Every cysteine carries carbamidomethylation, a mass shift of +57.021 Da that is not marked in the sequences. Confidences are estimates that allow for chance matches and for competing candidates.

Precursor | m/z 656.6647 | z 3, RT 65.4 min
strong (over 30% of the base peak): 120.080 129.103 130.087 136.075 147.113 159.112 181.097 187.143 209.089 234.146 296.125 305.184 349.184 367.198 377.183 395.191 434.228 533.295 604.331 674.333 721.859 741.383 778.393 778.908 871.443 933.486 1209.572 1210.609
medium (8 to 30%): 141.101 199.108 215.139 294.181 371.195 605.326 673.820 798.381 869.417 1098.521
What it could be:
#1 EPSVIGRPDFEHAVEASK [very high]
Error: -1.3 ppm; Intensity explained: 60%; Backbone bonds with an ion: 10 of 17; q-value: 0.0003; Residues whose order the peaks leave open: E1-P2, S3-V4, G6-E11
Annotated peaks: 129.103 [y_1-18], 147.113 [y_1], 721.859 [y_13^2], 778.393 [y_14^2], 305.184 [y_3], 604.331 [y_6], 395.191 [b_4-18], 209.089 [b_2-18], 1209.572 [b_11-18], 234.146 [y_2], 120.080 [imm. F], 130.087 [y_1-17], 434.228 [y_4], 933.486 [b_9-18], 296.125 [b_3-18], 674.333 [b_12-17^2], 533.295 [y_5], 871.443 [y_16^2], 741.383 [y_7], 673.820 [b_12-18^2], 199.108 [a_2], 371.195 [y_7^2]

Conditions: The biological material was derived from Rattus norvegicus. Sample conditions: material: neonatal cardiomyocyte and sympathetic neuron co-culture cells; treatment: co-culture with sympathetic stellate neurons. Proteolysis was carried out with trypsin. Analysis was carried out on Q Exactive.